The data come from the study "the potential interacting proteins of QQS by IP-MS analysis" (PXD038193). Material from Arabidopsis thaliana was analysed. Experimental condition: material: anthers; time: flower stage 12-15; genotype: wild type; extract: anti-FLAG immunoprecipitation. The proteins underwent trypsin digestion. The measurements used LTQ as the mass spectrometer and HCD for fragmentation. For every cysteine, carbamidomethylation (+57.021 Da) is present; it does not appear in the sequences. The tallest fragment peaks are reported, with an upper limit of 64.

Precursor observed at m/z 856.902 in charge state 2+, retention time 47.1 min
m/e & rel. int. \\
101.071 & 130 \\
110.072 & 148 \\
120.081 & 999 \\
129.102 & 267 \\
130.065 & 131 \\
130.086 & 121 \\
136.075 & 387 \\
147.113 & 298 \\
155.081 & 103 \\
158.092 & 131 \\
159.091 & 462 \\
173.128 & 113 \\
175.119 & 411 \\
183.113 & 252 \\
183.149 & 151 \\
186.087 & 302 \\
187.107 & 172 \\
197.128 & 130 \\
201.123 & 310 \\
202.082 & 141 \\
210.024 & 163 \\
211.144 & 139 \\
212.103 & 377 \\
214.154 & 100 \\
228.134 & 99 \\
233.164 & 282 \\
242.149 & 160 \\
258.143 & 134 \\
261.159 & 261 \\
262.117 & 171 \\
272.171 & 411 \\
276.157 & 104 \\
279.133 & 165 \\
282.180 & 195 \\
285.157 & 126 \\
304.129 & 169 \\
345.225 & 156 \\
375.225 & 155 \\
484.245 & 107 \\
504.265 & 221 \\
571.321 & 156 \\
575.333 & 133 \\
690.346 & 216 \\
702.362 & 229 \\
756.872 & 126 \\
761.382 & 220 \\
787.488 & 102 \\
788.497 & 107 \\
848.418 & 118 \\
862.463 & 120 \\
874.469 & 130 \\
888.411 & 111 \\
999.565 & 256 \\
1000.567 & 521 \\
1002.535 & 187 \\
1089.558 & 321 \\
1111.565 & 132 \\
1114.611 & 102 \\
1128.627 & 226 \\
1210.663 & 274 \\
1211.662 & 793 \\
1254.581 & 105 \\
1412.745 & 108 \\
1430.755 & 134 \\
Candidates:
1. SSFNGMSQLAWEVEK (secure, 99%)
Modified residues: none; Matched intensity: 30%; Residues the ladder does not order: S1-M6
What each peak is: immonium Q = 101.071, immonium F = 120.081, y1-H2O = 129.102, y1-NH3 = 130.086, y1 = 147.113, immonium W = 159.091, y2-H2O = 258.143, y2 = 276.157, b3-H2O = 304.129, y3 = 375.225, y4 = 504.265, y5 = 690.346, y6 = 761.382, y7 = 874.469, y8 = 1002.535, y9 = 1089.558
Apparently also in the isolation window: ISVSNPNPDIVMVGIR, charge 2, m/z 855.97; its peaks: y1 = 175.119, b2 = 201.123, y3 = 345.225, y5 = 575.333, y7 = 787.488, y9 = 999.565, y11 = 1210.663